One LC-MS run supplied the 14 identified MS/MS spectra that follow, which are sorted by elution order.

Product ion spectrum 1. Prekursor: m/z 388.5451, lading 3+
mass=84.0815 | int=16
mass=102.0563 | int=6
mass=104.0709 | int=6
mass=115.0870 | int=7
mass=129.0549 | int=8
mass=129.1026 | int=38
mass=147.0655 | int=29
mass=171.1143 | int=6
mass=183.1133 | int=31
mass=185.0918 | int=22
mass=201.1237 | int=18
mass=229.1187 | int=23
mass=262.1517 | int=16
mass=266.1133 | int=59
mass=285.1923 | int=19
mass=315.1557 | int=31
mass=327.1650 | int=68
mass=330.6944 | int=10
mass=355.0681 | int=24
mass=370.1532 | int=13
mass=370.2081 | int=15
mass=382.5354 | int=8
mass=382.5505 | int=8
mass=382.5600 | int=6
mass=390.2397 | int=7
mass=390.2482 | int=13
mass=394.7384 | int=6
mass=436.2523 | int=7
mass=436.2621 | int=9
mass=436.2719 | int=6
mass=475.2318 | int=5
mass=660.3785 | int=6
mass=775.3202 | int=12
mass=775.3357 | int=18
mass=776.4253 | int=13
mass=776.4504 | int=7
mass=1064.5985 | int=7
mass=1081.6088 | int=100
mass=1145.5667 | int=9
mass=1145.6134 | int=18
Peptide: EVM(+15.99)KGNVKSR [90%]
Mass error: +0.5 ppm; Backbone bonds with an ion: 5 of 9; From protein: Cytoplasmic dynein 2 heavy chain 1 (DYNC2H1, Q8NCM8); Position in protein: 1034-1043; Observed mass: 1162.613 Da
Ions assigned: 84.0815 [immonium K-NH3], 102.0563 [a1], 201.1237 [a2], 229.1187 [b2], 262.1517 [y2], 330.6944 [y6++], 390.2482 [y3], 394.7384 [y7++], 660.3785 [y6]

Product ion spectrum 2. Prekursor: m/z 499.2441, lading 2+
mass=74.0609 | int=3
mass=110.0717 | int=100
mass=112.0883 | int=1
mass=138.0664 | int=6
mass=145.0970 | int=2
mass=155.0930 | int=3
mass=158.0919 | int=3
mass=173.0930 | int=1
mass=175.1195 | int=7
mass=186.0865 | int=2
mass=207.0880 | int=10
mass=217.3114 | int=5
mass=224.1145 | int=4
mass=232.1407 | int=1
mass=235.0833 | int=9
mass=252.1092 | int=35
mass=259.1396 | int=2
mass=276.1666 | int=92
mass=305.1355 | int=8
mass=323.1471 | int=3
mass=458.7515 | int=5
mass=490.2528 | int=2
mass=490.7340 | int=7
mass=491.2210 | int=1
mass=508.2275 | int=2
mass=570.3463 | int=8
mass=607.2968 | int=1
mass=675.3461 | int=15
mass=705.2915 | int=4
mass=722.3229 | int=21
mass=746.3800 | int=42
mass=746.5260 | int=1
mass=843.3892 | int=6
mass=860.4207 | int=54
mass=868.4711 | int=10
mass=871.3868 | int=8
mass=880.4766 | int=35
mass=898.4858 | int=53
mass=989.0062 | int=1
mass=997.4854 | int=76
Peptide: HNAGQVDTR [99%]
Mass error: -0.1 ppm; Backbone bonds with an ion: 7 of 8; From protein: Ankyrin repeat and KH domain-containing protein 1 (ANKHD1, Q8IWZ3); Position in protein: 199-207; Observed mass: 996.474 Da
Ions assigned: 74.0609 [immonium T], 110.0717 [immonium H], 112.0883 [immonium R-NH3], 158.0919 [y1-NH3], 175.1195 [y1], 186.0865 [int. NA], 224.1145 [a2], 235.0833 [b2-NH3], 252.1092 [b2], 259.1396 [y2-NH3], 276.1666 [y2], 305.1355 [b3-H2O], 323.1471 [b3], 490.7340 [prec-NH3++], 508.2275 [b5], 607.2968 [b6], 675.3461 [y6], 705.2915 [b7-NH3], 722.3229 [b7], 746.3800 [y7], 843.3892 [y8-NH3], 860.4207 [y8], 997.4854 [prec]

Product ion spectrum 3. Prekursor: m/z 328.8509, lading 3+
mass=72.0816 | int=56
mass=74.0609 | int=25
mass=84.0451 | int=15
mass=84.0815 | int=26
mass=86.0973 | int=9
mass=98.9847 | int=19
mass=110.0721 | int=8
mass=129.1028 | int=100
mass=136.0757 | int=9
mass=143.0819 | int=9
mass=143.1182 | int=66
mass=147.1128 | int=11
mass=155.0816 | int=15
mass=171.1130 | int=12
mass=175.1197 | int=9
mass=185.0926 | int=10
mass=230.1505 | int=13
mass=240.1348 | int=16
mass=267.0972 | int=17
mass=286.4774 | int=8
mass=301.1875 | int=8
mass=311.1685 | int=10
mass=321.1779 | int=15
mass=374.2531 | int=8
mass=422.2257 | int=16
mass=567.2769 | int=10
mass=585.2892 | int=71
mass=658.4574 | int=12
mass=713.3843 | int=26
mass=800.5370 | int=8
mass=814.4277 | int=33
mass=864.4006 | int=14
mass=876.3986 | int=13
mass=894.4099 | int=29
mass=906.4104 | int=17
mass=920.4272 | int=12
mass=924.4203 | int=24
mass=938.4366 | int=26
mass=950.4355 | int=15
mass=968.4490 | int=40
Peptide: AVTKYTSSK [99%]
Mass error: +2.1 ppm; Backbone bonds with an ion: 6 of 8; Observed mass: 983.531 Da
Ions assigned: 72.0816 [immonium V], 74.0609 [y1++], 84.0815 [immonium K-NH3], 129.1028 [y1-H2O], 136.0757 [immonium Y], 143.1182 [a2], 147.1128 [y1], 171.1130 [b2], 230.1505 [int. TK], 321.1779 [y3], 422.2257 [y4], 567.2769 [y5-H2O], 585.2892 [y5], 713.3843 [y6], 814.4277 [y7]

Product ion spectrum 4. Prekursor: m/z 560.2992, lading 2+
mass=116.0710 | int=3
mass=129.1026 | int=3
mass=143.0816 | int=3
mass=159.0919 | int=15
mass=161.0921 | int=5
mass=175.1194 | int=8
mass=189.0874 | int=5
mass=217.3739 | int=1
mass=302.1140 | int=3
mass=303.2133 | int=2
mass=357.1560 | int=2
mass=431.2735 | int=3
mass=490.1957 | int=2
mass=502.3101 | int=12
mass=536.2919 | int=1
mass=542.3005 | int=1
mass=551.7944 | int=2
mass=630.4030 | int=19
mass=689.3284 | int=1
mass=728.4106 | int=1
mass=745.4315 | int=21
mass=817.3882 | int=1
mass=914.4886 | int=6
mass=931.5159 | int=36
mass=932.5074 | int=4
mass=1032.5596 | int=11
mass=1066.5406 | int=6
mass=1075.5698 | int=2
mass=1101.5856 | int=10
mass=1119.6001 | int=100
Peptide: STWDKAQKR [99%]
Mass error: +0.5 ppm; Backbone bonds with an ion: 8 of 8; From protein: Microcephalin (MCPH1, Q8NEM0); Position in protein: 58-66; Observed mass: 1118.584 Da
Ions assigned: 159.0919 [immonium W], 161.0921 [a2], 175.1194 [y1], 189.0874 [b2], 302.1140 [int. WD], 303.2133 [y2], 357.1560 [b3-H2O], 431.2735 [y3], 490.1957 [b4], 502.3101 [y4], 551.7944 [prec-NH3++], 630.4030 [y5], 689.3284 [b6], 728.4106 [y6-NH3], 745.4315 [y6], 817.3882 [b7], 914.4886 [y7-NH3], 931.5159 [y7], 1032.5596 [y8], 1119.6001 [prec]

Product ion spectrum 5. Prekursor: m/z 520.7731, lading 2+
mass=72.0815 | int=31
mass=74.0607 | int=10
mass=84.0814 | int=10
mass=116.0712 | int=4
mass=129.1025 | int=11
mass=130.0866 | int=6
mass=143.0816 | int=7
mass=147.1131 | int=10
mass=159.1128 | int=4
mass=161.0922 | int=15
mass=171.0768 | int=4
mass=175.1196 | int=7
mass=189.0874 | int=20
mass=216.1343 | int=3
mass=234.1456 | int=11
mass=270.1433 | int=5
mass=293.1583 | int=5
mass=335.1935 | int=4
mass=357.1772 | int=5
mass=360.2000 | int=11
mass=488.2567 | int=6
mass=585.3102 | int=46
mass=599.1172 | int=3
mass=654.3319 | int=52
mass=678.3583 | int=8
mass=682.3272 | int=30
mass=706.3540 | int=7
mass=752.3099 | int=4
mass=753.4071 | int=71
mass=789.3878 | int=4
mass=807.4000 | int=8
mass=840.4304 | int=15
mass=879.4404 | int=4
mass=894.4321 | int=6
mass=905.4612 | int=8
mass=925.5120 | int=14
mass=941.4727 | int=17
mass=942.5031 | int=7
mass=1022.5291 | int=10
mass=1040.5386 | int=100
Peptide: DTARYVTSK [99%]
Mass error: +1.8 ppm; Backbone bonds with an ion: 4 of 8; From protein: Cytosolic carboxypeptidase 1 (AGTPBP1, Q9UPW5); Position in protein: 36-44; Observed mass: 1039.532 Da
Ions assigned: 72.0815 [immonium V], 74.0607 [immonium T], 84.0814 [immonium K-NH3], 129.1025 [y1-H2O], 130.0866 [y1-NH3], 147.1131 [y1], 189.0874 [a2], 216.1343 [y2-H2O], 234.1456 [y2], 335.1935 [y3], 678.3583 [a6], 706.3540 [b6], 789.3878 [b7-H2O], 807.4000 [b7], 894.4321 [b8], 925.5120 [y8], 1040.5386 [prec]

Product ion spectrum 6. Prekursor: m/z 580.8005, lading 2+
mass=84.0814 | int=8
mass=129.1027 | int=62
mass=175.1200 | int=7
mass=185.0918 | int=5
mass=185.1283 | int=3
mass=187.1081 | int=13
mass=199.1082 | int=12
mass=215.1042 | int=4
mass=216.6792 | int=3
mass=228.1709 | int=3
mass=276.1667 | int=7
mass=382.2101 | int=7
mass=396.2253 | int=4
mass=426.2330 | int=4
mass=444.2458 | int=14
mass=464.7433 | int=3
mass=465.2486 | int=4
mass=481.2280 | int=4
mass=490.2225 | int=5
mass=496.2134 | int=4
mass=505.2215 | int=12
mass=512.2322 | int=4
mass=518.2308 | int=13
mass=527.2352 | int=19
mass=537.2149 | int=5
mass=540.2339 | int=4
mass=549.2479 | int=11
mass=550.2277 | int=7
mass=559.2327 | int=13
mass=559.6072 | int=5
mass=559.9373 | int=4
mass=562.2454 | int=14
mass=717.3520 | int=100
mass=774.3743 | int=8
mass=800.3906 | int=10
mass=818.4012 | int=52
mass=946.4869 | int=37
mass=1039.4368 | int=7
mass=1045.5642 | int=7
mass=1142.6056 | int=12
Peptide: DVKTPNTETR [99%]
Mass error: +2.7 ppm; Backbone bonds with an ion: 6 of 9; From protein: Cytoskeleton-associated protein 2 (CKAP2, Q8WWK9); Position in protein: 576-585; Observed mass: 1159.586 Da
Ions assigned: 84.0814 [immonium K-NH3], 175.1200 [y1], 187.1081 [a2], 199.1082 [int. TP], 215.1042 [b2], 228.1709 [int. VK], 276.1667 [y2], 426.2330 [b4-H2O], 444.2458 [b4], 464.7433 [y8-H2O++], 717.3520 [y6], 800.3906 [y7-H2O], 818.4012 [y7], 1045.5642 [y9]

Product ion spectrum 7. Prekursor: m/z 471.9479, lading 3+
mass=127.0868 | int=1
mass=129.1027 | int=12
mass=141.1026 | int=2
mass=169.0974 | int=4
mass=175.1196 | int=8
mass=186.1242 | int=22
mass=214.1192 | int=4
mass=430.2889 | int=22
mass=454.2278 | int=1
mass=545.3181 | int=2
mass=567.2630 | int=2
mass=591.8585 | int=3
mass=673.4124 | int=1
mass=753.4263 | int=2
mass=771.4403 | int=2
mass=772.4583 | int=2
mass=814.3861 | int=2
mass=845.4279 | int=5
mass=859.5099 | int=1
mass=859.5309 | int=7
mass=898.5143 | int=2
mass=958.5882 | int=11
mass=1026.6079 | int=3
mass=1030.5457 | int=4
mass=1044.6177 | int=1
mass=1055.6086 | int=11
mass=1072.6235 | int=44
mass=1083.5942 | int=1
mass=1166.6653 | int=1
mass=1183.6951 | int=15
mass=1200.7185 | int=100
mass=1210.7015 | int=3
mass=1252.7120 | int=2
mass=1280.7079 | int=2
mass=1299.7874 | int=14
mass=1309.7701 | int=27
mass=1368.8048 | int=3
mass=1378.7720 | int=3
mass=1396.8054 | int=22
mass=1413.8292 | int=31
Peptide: NVKNVSVKDVRR [99%]
Mass error: +0.5 ppm; Backbone bonds with an ion: 9 of 11; From protein: Elongation factor 1-alpha 1 (EEF1A1, P68104); Position in protein: 311-322; Observed mass: 1412.822 Da
Ions assigned: 175.1196 [y1], 186.1242 [a2], 214.1192 [b2], 430.2889 [y3], 545.3181 [y4], 591.8585 [y10-H2O++], 673.4124 [y5], 859.5099 [y7], 958.5882 [y8], 1072.6235 [y9], 1183.6951 [y10-NH3], 1200.7185 [y10], 1299.7874 [y11], 1413.8292 [prec]

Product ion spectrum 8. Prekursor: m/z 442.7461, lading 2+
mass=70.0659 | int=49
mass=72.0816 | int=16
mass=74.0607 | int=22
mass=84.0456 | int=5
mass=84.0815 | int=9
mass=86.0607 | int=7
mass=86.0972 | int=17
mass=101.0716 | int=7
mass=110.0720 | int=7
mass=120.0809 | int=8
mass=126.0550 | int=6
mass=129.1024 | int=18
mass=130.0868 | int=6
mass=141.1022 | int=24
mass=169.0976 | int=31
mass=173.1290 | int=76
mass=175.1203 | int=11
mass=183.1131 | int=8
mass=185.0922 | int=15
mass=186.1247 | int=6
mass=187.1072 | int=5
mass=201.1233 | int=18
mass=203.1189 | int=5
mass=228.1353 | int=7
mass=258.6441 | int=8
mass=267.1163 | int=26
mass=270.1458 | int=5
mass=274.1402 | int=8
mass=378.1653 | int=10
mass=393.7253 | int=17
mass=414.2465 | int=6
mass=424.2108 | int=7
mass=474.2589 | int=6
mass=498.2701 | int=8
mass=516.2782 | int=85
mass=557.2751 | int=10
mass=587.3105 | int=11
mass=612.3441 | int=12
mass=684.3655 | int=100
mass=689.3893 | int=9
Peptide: TVPAPSANK [90%]
Mass error: +1.5 ppm; Backbone bonds with an ion: 3 of 8; From protein: Diphthamide biosynthesis protein 3 (DPH3, Q96FX2); Position in protein: 69-77; Observed mass: 883.478 Da
Ions assigned: 70.0659 [immonium P], 72.0816 [immonium V], 74.0607 [a1], 84.0815 [immonium K-NH3], 129.1024 [y1-H2O], 130.0868 [y1-NH3], 141.1022 [int. PA-CO], 169.0976 [int. PA], 173.1290 [a2], 183.1131 [b2-H2O], 185.0922 [int. PS], 201.1233 [b2], 258.6441 [y5++], 498.2701 [y5-H2O], 516.2782 [y5], 587.3105 [y6], 684.3655 [y7]

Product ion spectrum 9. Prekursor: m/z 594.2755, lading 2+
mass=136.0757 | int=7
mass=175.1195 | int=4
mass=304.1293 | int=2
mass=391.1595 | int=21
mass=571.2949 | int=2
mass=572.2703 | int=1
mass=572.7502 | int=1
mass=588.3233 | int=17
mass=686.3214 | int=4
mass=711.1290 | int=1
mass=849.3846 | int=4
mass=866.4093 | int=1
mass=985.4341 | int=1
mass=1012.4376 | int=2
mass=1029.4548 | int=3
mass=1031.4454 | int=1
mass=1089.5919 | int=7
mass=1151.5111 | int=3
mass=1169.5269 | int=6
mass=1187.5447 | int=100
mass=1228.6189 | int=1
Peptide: GTYYDGARER [90%]
Mass error: -0.2 ppm; Backbone bonds with an ion: 4 of 9; From protein: Signal peptide, CUB and EGF-like domain-containing protein 2 (SCUBE2, Q9NQ36); Position in protein: 644-653; Observed mass: 1186.536 Da
Ions assigned: 136.0757 [immonium Y], 175.1195 [y1], 304.1293 [b3-H2O], 571.2949 [y5-NH3], 588.3233 [y5], 686.3214 [y6-NH3], 849.3846 [y7-NH3], 866.4093 [y7], 1012.4376 [y8-NH3], 1029.4548 [y8], 1187.5447 [prec]

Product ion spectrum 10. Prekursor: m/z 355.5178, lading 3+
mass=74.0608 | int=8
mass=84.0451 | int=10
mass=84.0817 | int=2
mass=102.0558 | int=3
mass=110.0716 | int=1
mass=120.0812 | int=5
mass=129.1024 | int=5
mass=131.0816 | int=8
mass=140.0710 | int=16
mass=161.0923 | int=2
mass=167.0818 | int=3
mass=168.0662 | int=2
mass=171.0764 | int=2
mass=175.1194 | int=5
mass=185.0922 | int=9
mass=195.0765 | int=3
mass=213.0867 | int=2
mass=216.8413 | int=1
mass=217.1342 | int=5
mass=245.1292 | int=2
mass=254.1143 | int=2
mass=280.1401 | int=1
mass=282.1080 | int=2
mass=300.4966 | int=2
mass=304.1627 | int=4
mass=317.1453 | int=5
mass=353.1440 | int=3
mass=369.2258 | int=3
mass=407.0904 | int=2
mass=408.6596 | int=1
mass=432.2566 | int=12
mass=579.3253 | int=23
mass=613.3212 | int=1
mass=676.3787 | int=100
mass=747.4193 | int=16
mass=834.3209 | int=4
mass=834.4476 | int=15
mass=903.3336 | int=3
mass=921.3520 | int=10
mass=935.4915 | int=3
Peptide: ETSAPFKER [99%]
Mass error: +1.6 ppm; Backbone bonds with an ion: 8 of 8; From protein: Bifunctional glutamate/proline--tRNA ligase (EPRS1, P07814); Position in protein: 727-735; Observed mass: 1063.532 Da
Ions assigned: 74.0608 [immonium T], 84.0451 [immonium E-H2O], 84.0817 [immonium K-NH3], 102.0558 [a1], 120.0812 [immonium F], 175.1194 [y1], 213.0867 [b2-H2O], 217.1342 [int. PF-CO], 245.1292 [int. PF], 304.1627 [y2], 432.2566 [y3], 579.3253 [y4], 676.3787 [y5], 747.4193 [y6], 834.4476 [y7], 935.4915 [y8]

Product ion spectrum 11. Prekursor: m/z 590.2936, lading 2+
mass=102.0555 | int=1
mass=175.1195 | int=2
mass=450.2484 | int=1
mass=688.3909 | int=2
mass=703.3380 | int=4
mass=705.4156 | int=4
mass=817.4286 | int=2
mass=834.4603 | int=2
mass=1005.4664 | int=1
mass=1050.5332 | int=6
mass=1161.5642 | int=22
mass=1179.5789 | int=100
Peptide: ESEEVRQFR [90%]
Mass error: +3.9 ppm; Backbone bonds with an ion: 5 of 8; From protein: Calpain small subunit 1 (CAPNS1, P04632); Position in protein: 94-102; Observed mass: 1178.573 Da
Ions assigned: 102.0555 [a1], 175.1195 [y1], 450.2484 [y3], 688.3909 [y5-NH3], 705.4156 [y5], 817.4286 [y6-NH3], 834.4603 [y6], 1005.4664 [b8], 1050.5332 [y8], 1179.5789 [prec]

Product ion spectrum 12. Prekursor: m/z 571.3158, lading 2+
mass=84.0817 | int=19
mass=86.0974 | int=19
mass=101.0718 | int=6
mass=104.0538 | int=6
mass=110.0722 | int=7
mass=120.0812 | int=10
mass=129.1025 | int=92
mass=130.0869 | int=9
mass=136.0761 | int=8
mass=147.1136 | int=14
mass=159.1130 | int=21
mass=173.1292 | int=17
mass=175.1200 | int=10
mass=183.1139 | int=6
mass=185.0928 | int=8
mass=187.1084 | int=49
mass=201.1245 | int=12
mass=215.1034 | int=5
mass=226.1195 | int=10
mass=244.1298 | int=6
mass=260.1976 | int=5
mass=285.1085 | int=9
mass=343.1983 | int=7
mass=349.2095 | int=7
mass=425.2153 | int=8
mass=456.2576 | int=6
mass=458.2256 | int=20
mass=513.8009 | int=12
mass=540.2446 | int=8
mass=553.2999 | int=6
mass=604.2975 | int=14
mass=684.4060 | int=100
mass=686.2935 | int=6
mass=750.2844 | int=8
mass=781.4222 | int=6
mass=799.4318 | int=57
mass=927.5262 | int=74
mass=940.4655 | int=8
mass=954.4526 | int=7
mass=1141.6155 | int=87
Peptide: DVKDPQQALK [99%]
Mass error: +2.8 ppm; Backbone bonds with an ion: 6 of 9; From protein: DNA excision repair protein ERCC-1 (ERCC1, P07992); Position in protein: 174-183; Observed mass: 1140.617 Da
Ions assigned: 84.0817 [immonium K-NH3], 86.0974 [immonium L/I], 101.0718 [immonium Q], 129.1025 [y1-H2O], 130.0869 [y1-NH3], 147.1136 [y1], 187.1084 [a2], 215.1034 [b2], 226.1195 [int. PQ], 244.1298 [int. KD], 260.1976 [y2], 343.1983 [b3], 425.2153 [int. PQQA], 458.2256 [b4], 513.8009 [y9++], 684.4060 [y6], 781.4222 [y7-H2O], 799.4318 [y7], 927.5262 [y8]

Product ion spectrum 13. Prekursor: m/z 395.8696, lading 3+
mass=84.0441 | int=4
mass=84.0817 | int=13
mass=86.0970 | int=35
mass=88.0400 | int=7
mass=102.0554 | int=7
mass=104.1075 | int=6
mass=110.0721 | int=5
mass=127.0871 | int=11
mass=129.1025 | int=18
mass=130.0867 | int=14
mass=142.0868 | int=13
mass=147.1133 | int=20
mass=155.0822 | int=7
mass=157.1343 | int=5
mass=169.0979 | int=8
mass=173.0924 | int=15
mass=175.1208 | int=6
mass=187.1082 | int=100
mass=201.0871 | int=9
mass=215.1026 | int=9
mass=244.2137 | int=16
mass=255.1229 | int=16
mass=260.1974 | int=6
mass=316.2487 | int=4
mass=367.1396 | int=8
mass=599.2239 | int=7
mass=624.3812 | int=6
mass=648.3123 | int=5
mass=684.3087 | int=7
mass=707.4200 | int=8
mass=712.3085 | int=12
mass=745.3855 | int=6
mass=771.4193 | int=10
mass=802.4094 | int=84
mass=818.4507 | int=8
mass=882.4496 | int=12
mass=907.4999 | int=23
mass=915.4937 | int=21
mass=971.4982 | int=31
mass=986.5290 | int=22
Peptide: DVAEM(+15.99)HNILK [99%]
Mass error: +0.9 ppm; Backbone bonds with an ion: 5 of 9; Observed mass: 1184.587 Da
Ions assigned: 84.0441 [immonium E-H2O], 84.0817 [immonium K-NH3], 86.0970 [immonium L/I], 88.0400 [a1], 102.0554 [immonium E], 110.0721 [immonium H], 129.1025 [y1-H2O], 130.0867 [y1-NH3], 147.1133 [y1], 173.0924 [int. AE-CO], 187.1082 [a2], 201.0871 [int. AE], 215.1026 [b2], 260.1974 [y2], 624.3812 [y5], 707.4200 [y6-CH4SO], 771.4193 [y6], 882.4496 [y7-H2O], 907.4999 [y8-CH4SO], 971.4982 [y8]

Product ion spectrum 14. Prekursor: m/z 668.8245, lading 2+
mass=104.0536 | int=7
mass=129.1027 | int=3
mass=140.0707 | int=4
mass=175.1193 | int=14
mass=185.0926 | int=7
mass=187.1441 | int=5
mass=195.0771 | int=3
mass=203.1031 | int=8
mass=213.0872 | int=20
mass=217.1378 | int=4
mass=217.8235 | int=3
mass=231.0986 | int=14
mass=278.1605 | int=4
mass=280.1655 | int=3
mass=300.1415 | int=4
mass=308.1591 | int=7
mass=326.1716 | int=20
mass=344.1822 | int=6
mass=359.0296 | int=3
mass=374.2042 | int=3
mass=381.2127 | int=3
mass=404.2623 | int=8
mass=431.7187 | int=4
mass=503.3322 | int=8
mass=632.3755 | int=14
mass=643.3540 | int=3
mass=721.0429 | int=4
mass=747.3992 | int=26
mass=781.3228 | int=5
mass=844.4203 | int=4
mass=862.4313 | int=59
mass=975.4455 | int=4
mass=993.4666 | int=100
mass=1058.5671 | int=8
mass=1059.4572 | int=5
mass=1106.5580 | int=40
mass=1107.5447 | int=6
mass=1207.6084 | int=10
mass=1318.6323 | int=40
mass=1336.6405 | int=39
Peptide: ETIMDDEVTKR [99%]
Mass error: +0.3 ppm; Backbone bonds with an ion: 9 of 10; From protein: Glycerol-3-phosphate acyltransferase 4 (GPAT4, Q86UL3); Position in protein: 124-134; Observed mass: 1335.634 Da
Ions assigned: 104.0536 [immonium M], 175.1193 [y1], 203.1031 [a2], 213.0872 [b2-H2O], 231.0986 [b2], 326.1716 [b3-H2O], 344.1822 [b3], 374.2042 [y6++], 404.2623 [y3], 431.7187 [y7++], 503.3322 [y4], 632.3755 [y5], 747.3992 [y6], 844.4203 [y7-H2O], 862.4313 [y7], 993.4666 [y8], 1106.5580 [y9], 1207.6084 [y10], 1336.6405 [prec]

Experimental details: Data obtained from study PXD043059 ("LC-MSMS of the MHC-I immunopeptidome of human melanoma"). The sample is from Homo sapiens. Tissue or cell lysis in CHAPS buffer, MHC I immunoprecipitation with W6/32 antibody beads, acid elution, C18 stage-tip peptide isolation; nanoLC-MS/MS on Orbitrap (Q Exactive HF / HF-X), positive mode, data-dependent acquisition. Sample details: extract: MHC class I immunoprecipitated peptides. Digestion: none; peptides measured without protease treatment.